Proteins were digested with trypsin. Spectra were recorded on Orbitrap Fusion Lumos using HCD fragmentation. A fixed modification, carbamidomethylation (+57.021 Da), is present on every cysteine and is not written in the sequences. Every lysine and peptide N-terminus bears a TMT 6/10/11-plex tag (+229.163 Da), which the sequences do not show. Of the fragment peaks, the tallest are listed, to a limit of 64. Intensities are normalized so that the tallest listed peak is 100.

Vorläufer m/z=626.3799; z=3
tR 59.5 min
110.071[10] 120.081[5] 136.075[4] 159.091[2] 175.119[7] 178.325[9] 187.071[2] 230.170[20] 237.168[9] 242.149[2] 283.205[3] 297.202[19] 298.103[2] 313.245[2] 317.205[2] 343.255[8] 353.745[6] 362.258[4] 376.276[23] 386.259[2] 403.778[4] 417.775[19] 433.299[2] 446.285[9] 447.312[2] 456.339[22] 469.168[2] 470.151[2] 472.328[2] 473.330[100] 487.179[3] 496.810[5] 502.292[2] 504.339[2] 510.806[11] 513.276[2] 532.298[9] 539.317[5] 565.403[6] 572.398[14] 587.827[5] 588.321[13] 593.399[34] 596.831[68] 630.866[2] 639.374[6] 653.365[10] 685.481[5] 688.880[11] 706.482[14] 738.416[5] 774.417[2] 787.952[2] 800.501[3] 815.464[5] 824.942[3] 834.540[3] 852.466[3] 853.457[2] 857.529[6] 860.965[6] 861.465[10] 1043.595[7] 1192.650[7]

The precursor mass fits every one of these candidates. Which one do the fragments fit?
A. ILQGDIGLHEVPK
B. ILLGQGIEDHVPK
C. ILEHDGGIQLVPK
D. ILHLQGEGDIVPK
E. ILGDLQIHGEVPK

D fits best. Compare the matched b and y ions: 7 for A, 7 for B, 10 for C, 21 for D and 7 for E.

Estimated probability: 0.99
Interpreted peaks:
- 110.07: H immonium
- 187.07: int. GE
- 230.17: tag ion
- 237.17: y2(2+)
- 242.15: int. LQ
- 297.20: b3(2+)
- 343.26: b1
- 353.75: b4(2+)
- 376.28: y1
- 417.78: b5(2+)
- 446.29: b6(2+)
- 456.34: b2
- 473.33: y2
- 502.29: b7-NH3(2+)
- 510.81: b7(2+)
- 539.32: b8(2+)
- 565.40: a3
- 572.40: y3
- 587.83: b9-H2O(2+)
- 588.32: b9-NH3(2+)
- 593.40: b3
- 596.83: b9(2+)
- 685.48: y4
- 706.48: b4
- 800.50: y5
- 834.54: b5
- 857.53: y6
- 1043.60: y8
- 1192.65: b9